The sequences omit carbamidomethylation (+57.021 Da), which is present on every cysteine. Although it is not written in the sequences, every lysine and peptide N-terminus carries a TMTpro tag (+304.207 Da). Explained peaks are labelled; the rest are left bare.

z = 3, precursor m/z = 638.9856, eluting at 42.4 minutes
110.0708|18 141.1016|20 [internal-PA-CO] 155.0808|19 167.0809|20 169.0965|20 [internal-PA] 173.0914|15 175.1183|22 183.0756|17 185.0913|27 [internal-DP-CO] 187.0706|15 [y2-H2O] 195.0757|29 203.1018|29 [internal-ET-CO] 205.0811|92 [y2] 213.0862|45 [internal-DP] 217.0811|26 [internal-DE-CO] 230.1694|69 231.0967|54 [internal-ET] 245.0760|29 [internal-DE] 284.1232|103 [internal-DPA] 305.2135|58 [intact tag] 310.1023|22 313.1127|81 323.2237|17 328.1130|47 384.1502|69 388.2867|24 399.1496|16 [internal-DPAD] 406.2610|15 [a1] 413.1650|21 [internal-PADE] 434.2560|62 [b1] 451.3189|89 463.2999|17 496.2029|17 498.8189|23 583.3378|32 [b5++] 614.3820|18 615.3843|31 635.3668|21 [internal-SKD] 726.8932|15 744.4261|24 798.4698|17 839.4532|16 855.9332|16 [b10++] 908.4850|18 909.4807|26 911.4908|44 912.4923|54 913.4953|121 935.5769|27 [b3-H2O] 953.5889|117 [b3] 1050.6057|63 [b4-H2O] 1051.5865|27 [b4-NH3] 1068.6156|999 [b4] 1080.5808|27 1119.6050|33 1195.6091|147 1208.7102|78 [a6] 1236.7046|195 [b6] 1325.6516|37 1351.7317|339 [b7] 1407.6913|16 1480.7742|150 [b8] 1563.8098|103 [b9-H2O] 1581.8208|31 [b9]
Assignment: ESKDPADETEAD
Est. probability: 99%
Mods: only the fixed ones; Molecular formula: C67[13C]14H129N15[15N]4O33; Calculated monoisotopic mass: 1913.9351 Da; Share of listed intensity explained: 69%; Backbone bonds with an ion: 9 of 11; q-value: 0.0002; From protein: Stathmin (Stmn1, P54227); Position in protein: 138-149; Measured neutral mass: 1913.935 Da; Residues the ladder does not order: S2-K3, A11-D12

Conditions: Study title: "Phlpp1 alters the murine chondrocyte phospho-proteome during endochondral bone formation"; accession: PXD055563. Source organism: Mus musculus. Experimental condition: material: chondrocytes; extract: total protein (unenriched); fraction: 10. The proteins underwent trypsin digestion. Data acquired on Orbitrap Fusion Lumos.